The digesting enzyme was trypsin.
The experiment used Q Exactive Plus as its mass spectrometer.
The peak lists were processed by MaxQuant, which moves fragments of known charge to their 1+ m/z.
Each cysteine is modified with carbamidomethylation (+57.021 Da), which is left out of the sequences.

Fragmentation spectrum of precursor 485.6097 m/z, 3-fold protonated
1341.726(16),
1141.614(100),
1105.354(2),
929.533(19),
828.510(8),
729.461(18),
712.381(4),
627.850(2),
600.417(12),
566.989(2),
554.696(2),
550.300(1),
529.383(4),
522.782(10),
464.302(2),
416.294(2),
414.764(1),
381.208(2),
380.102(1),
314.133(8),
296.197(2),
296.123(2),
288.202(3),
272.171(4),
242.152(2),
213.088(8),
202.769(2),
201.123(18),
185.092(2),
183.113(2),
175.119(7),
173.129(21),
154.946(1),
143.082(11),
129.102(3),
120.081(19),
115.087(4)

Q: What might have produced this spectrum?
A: ISIPDTVGIMRPR (prob. 0.99)

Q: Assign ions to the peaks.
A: y1 (175.12) | y2 (272.17) | y8 (929.53) | y9^2 (522.78) | y10 (1141.61) | y10^3 (381.21) | y11^2 (627.85) | y12 (1341.73) | b2 (201.12) | b2-H2O (183.11) | b3-H2O (296.20) | a2 (173.13) | internal PD-CO (185.09) | internal PD (213.09) | internal PDT-H2O (296.12) | internal PDT (314.13)